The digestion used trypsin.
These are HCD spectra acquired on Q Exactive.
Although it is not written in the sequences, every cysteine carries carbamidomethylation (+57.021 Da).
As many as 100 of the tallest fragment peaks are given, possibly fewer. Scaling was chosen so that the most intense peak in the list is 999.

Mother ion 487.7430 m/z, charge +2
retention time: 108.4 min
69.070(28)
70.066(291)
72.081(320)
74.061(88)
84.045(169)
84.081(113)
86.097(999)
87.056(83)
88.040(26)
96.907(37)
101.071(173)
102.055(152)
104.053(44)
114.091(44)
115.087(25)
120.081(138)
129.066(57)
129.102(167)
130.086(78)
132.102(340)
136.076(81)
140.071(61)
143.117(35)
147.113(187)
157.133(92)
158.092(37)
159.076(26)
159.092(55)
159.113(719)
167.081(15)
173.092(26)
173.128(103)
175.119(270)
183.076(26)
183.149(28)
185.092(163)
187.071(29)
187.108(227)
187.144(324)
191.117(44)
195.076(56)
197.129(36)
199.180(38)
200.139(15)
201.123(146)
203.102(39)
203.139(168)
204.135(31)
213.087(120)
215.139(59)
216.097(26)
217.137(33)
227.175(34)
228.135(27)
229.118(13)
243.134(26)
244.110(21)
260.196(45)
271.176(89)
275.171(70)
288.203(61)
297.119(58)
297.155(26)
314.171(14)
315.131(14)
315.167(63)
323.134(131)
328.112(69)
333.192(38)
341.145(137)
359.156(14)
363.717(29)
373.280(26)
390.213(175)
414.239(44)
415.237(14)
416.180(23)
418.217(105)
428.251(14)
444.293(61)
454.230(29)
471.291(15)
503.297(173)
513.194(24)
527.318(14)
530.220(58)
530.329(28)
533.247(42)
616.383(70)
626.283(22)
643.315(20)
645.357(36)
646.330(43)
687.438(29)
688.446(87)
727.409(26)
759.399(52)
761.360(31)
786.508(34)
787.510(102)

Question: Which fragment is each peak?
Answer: 132.102: y1 +I, 203.139: y2 +A, 159.076: b2 +TG, 416.180: b4 +EQ, 530.220: b5 +N, 114.091: y1-H2O, 314.171: y3-H2O, 513.194: b5-NH3, 626.283: b6-NH3, 74.061: a1, 84.045: imm E-H2O, 86.097: imm L/I, 87.056: imm N, 101.071: imm Q, 102.055: imm E

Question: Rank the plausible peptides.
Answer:
1. TGEQNLEAI (0.99)

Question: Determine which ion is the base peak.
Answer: Peak m/z 86.097 -> imm L/I: the immonium ion of leucine or isoleucine.